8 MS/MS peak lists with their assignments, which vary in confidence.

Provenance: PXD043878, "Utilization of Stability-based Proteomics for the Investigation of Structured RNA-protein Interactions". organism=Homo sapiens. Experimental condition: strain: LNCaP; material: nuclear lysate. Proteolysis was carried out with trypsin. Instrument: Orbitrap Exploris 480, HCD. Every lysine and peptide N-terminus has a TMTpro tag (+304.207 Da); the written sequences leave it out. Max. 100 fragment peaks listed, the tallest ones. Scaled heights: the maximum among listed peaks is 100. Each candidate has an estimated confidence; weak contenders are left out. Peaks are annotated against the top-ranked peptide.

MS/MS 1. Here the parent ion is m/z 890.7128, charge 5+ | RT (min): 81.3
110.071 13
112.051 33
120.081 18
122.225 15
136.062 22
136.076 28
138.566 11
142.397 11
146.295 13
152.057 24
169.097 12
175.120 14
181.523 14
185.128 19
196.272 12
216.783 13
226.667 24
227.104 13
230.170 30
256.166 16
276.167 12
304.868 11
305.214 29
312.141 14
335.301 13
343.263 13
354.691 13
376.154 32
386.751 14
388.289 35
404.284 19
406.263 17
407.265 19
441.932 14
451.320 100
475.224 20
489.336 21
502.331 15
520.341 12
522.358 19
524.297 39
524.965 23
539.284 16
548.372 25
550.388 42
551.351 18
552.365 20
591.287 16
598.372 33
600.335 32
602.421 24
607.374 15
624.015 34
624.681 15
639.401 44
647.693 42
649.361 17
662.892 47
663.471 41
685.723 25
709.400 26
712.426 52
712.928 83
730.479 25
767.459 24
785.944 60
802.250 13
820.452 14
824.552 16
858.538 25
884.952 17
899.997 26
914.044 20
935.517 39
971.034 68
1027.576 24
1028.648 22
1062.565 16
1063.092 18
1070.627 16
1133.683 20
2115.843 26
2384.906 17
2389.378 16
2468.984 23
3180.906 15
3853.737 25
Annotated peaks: 451.320: y1 +K; 552.365: y2 +T; 639.401: y3 +S; 767.459: y4 +Q; 1133.683: y8; 914.044: y12^2; 1070.627: y15^2 +AEI; 404.284: b1 +V; 551.351: b2 +F; 598.372: b5^2 +PDK; 662.892: b6^2 +E; 712.426: b7^2 +V; 785.944: b8^2 +M[Oxidation]; 899.997: b10^2 +LD; 935.517: b11^2 +A; 971.034: b12^2 +A; 1027.576: b13^2 +L; 1063.092: b14^2 +A; 256.166: int AAL; 376.154: int EVM[Oxidation]; 475.224: int VM[Oxidation]LD; 607.374: int SSK; 120.081: imm(F); 305.214: whole tag; 712.928: b7^2 isotope
Peptide: VFPDKEVM[Oxidation]LDAALALAAEISSKSPVAVQSTK selected as M+1
Probability: 99%
Modifications: oxidation on M8
Organism: Homo sapiens

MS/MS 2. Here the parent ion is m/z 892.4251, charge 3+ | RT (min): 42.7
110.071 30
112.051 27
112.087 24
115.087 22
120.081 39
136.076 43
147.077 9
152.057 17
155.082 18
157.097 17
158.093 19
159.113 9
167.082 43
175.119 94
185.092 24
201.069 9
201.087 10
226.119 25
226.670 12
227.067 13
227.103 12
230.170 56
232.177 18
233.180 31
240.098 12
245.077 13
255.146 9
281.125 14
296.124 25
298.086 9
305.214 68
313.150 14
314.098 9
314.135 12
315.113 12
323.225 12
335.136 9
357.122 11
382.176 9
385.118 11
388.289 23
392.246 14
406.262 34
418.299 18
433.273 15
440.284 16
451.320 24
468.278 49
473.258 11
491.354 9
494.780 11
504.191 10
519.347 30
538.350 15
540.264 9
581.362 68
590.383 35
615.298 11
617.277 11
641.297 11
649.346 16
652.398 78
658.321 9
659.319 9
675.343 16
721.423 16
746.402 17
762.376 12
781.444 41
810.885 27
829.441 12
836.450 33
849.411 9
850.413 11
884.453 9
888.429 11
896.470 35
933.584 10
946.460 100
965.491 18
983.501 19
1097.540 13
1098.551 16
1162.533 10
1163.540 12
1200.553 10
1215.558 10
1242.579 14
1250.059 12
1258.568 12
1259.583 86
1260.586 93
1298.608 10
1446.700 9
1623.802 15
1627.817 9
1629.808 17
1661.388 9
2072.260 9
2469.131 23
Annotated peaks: 175.119: y1 +R; 675.343: y6; 762.376: y7 +S; 849.411: y8 +S; 946.460: y9 +P; 1162.533: y11 +SE; 1259.583: y12 +P; 468.278: b1 +Y; 581.362: b2 +L; 652.398: b3 +A; 781.444: b4 +E; 896.470: b5 +D; 983.501: b6 +S; 1097.540: b7 +N; 158.093: y1-NH3; 658.321: y6-NH3; 965.491: b6-H2O; 440.284: a1; 296.124: int PSE-H2O; 313.150: int SPQ; 314.135: int PSE; 112.087: imm(R-NH3); 136.076: imm(Y); 305.214: whole tag; 659.319: y6-NH3 isotope; 850.413: y8 isotope; 1098.551: b7 isotope; 1163.540: y11 isotope; 1260.586: y12 isotope
Peptide: YLAEDSNMSVPSEPSSPQSSTR selected as M+2
Probability: 95%
Modifications: only the fixed ones
Organism: Homo sapiens

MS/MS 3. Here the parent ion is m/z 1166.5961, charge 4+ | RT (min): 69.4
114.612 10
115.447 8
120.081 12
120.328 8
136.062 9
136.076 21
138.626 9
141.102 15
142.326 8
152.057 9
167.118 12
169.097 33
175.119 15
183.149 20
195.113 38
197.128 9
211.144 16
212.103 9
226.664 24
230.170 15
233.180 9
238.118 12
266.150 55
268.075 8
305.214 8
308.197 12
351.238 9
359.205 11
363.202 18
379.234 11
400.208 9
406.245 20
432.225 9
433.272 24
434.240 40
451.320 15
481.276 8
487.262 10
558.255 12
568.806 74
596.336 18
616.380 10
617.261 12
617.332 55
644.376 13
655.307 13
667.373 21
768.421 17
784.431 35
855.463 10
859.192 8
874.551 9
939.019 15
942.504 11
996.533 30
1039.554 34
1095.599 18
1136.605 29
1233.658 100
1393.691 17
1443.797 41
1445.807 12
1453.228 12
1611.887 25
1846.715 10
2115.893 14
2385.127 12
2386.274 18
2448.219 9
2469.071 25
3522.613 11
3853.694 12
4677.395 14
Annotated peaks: 175.119: y1 +R; 359.205: y3 +PS; 487.262: y4 +Q; 784.431: y7 +PSL; 855.463: y8 +A; 942.504: y9 +S; 1039.554: y10 +P; 1136.605: y11 +P; 568.806: y11^2; 1233.658: y12 +P; 617.332: y12^2; 1443.797: y14 +PL; 1611.887: y16 +PA; 939.019: y19^2 +PPA; 433.272: b1 +Q; 596.336: b2 +Y; 667.373: b3 +A; 768.421: b4 +T; 996.533: b6 +LD; 1095.599: b7 +V; 1393.691: b21^2; 141.102: int PA-CO; 167.118: int PP-CO; 169.097: int PA; 183.149: int PL-CO; 195.113: int PP; 211.144: int PL; 212.103: int NP; 266.150: int PPA; 308.197: int PLP; 363.202: int PPPA; 379.234: int PAPL; 434.240: int PPAPA; 558.255: int PPAYE; 655.307: int PPPAYE; 120.081: imm(F); 136.076: imm(Y); 305.214: whole tag
Peptide: QYATLDVYNPFETREPPPAYEPPAPAPLPPPSAPSLQPSR selected as M+1
Probability: 80%
Other candidates: QYATLDVYN[Deamidated]PFETREPPPAYEPPAPAPLPPPSAPSLQPSR (confidence 5%)
Deamidation and a 13C precursor both add about 1 Da.
Organism: Homo sapiens

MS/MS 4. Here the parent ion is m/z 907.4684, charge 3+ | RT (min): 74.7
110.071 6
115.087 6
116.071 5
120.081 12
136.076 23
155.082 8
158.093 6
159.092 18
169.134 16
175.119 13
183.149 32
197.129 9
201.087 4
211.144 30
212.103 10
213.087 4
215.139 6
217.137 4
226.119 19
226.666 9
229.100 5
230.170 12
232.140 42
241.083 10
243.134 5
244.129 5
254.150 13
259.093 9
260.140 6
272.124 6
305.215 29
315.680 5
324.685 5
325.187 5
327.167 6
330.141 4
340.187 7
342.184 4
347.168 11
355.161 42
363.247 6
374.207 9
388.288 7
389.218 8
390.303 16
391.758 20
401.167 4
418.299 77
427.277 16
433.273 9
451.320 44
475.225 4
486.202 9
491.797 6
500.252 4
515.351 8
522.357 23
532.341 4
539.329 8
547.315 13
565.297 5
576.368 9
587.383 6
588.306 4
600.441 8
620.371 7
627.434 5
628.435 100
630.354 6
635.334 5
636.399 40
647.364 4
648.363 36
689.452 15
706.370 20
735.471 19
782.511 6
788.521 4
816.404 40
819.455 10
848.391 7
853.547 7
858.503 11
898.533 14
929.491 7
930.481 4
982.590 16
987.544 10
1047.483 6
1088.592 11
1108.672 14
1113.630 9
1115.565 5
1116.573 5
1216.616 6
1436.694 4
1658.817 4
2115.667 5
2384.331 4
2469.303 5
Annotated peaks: 175.119: y1 +R; 232.140: y2 +G; 347.168: y3 +N[Deamidated]; 475.225: y4 +Q; 588.306: y5 +L; 816.404: y7 +PM; 929.491: y8 +I; 1115.565: y9 +W; 1216.616: y10 +T; 1436.694: y12 +GY; 433.273: b1 +Q; 547.315: b2 +N; 648.363: b3 +T; 858.503: b5 +PL; 987.544: b6 +E; 1088.592: b7 +T; 158.093: y1-NH3; 330.141: y3-NH3; 630.354: b3-H2O; 620.371: a3; 254.150: int PVG; 340.187: int PLE; 342.184: int IPM; 136.076: imm(Y); 159.092: imm(W); 305.215: whole tag; 1116.573: y9 isotope
Peptide: QNTPLETPVGYTWIPMLQN[Deamidated]GR
Probability: 99%
Modifications: deamidation on N19
Organism: Homo sapiens

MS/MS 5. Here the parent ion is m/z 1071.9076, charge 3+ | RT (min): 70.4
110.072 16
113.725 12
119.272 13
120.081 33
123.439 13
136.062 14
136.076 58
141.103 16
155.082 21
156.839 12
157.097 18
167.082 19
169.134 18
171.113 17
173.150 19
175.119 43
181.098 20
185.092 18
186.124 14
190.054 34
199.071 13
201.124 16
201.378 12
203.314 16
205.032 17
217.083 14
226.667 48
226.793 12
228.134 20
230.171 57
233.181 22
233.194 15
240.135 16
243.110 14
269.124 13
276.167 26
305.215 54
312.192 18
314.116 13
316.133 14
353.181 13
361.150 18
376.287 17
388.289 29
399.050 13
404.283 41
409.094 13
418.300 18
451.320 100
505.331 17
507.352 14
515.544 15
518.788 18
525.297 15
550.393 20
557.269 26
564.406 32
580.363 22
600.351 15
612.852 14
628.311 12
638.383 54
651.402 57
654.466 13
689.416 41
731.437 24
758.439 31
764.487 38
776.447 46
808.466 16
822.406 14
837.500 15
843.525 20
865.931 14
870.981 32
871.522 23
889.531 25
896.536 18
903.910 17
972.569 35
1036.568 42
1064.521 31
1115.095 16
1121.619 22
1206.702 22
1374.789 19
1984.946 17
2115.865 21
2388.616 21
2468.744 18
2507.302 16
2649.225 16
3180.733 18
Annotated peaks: 451.320: y1 +K; 580.363: y2 +E; 651.402: y3 +A; 764.487: y4 +I; 1206.702: y8; 404.283: b1 +V; 689.416: b4 +VDA; 776.447: b5 +S; 889.531: b6 +I; 1036.568: b7 +M[Oxidation]; 2507.302: y21-NH3; 758.439: b5-H2O; 871.522: b6-H2O; 972.569: b7-CH4SO; 376.287: a1; 312.192: int PTI; 316.133: int PSM; 305.215: whole tag
Peptide: VVDASIM[Oxidation]PSMVSGNLNAPTIMIAEK selected as M+1
Probability: 40%
Other candidates: VVDASIM[Oxidation]PSMVSGN[Deamidated]LNAPTIMIAEK (confidence 25%); VVDASIM[Oxidation]PSMVSGNLN[Deamidated]APTIMIAEK (confidence 20%)
Deamidation and a 13C precursor both add about 1 Da.
Organism: Homo sapiens

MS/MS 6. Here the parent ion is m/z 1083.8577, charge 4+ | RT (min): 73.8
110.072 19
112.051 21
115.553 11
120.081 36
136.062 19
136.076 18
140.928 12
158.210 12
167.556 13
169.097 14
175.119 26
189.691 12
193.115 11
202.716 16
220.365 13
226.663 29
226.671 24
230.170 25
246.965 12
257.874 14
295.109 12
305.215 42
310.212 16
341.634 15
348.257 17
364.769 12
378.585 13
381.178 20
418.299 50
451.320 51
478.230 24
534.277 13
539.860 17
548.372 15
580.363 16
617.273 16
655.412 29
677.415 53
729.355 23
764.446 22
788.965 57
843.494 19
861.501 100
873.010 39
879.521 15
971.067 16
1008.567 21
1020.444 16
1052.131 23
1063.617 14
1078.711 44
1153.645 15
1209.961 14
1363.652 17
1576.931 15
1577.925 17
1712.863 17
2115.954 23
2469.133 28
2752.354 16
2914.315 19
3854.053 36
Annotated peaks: 451.320: y1 +K; 580.363: y2 +E; 677.415: y3 +P; 764.446: y4 +S; 861.501: y5 +P; 1008.567: y6 +F; 1078.711: b4; 539.860: b4^2; 1576.931: b9; 788.965: b9^2; 873.010: b11^2 +PA; 971.067: b13^2 +PV; 843.494: y5-H2O; 310.212: int PVL; 381.178: int PPAD; 478.230: int PPPAD; 120.081: imm(F); 305.215: whole tag; 1577.925: b9 isotope
Peptide: KILDPNTGEPAPVLSSPPPADVSTFLAFPSPEK selected as M+1
Probability: 90%
Modifications: only the fixed ones
Organism: Homo sapiens

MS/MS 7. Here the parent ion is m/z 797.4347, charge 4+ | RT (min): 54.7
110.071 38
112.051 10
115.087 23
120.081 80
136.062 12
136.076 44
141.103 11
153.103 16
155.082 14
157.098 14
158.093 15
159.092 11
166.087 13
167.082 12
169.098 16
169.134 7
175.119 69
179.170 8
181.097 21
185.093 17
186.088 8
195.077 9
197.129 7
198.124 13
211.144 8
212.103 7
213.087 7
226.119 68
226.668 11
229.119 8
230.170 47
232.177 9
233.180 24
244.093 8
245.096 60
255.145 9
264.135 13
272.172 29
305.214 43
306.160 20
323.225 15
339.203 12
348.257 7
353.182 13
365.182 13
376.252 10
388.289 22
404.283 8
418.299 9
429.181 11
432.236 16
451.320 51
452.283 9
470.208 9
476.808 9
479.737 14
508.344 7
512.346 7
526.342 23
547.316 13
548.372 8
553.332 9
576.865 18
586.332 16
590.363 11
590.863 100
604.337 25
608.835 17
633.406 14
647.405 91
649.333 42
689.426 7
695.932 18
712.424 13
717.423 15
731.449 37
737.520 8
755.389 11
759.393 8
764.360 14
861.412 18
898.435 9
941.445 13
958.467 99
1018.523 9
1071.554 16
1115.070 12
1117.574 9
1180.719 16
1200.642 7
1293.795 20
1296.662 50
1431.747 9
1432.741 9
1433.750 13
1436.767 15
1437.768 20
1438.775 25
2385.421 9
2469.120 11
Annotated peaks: 175.119: y1 +R; 306.160: y2 +M; 649.333: y5 +TLE; 764.360: y6 +D; 861.412: y7 +P; 958.467: y8 +P; 479.737: y8^2; 1071.554: y9 +L; 1296.662: y11 +PQ; 898.435: y16^2; 737.520: b1 +K; 476.808: b4^2 +AGS; 526.342: b5^2 +V; 1180.719: b6 +E; 590.863: b6^2; 1293.795: b7 +L; 647.405: b7^2; 695.932: b8^2 +P; 731.449: b9^2 +A; 158.093: y1-NH3; 941.445: y8-NH3; 339.203: int PQL; 353.182: int PAPS; 429.181: int PSPM[Oxidation]; 470.208: int PM[Oxidation]PQ; 305.214: whole tag
Peptide: KAGSVELPAPSPM[Oxidation]PQLPPDTLEMR selected as M+1
Probability: 98%
Modifications: oxidation on M13
Organism: Homo sapiens

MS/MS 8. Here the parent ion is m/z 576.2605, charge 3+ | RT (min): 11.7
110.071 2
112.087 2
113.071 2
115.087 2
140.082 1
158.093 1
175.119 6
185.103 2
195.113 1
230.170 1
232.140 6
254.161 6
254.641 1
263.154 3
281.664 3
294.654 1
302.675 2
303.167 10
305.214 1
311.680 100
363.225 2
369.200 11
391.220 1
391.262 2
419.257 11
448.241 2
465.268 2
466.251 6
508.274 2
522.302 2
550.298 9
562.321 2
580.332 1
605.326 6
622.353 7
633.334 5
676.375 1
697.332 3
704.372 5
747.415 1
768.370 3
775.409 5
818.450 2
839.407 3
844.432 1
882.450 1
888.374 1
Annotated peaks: 175.119: y1 +R; 232.140: y2 +G; 369.200: y3 +H; 185.103: y3^2; 263.154: y4^2 +R; 622.353: y5 +P; 311.680: y5^2; 888.374: y7 +C[Trioxidation]D; 419.257: b1 +N; 550.298: b2 +M; 697.332: b3 +M[Oxidation]; 768.370: b4 +A; 839.407: b5 +A; 158.093: y1-NH3; 508.274: y4-NH3; 254.641: y4-NH3^2; 605.326: y5-NH3; 303.167: y5-NH3^2; 633.334: b3-CH4SO; 704.372: b4-CH4SO; 775.409: b5-CH4SO; 391.262: a1; 522.302: a2; 254.161: int PR; 391.220: int PRH; 448.241: int PRHG; 110.071: imm(H); 112.087: imm(R-NH3); 305.214: whole tag
Peptide: NMM[Oxidation]AAC[Trioxidation]DPRHGR
Probability: 85%
Other candidates: none of these (confidence 15%)
Modifications: oxidation on M3 and trioxidation on C6